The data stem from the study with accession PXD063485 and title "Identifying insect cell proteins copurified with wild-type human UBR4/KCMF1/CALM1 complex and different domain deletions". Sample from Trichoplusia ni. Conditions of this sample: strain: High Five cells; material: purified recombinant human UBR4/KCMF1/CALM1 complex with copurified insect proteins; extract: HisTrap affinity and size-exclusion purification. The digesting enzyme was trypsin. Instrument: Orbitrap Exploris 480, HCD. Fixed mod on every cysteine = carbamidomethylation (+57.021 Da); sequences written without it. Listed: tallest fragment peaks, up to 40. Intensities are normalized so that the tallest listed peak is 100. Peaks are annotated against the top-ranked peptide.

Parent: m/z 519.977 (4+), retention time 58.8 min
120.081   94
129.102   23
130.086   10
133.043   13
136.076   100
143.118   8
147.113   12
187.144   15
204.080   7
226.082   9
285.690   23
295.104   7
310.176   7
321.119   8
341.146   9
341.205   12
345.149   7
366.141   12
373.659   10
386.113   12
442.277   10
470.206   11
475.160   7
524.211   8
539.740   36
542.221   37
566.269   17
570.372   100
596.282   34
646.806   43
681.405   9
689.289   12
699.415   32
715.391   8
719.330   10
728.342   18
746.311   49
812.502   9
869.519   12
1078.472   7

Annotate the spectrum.
120.081,imm. F
129.102,y1-H2O
130.086,y1-NH3
133.043,imm. C(cam)
136.076,imm. Y
147.113,y1
226.082,b2-H2O
310.176,y2
386.113,b3-H2O
470.206,y3
475.160,b4
539.740,y8 2+
596.282,y9 2+
646.806,y10 2+
719.330,y11-H2O 2+
728.342,y11 2+
1078.472,y8

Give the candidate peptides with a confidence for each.
#1 ENCAFYTLAERHDCYK (confident)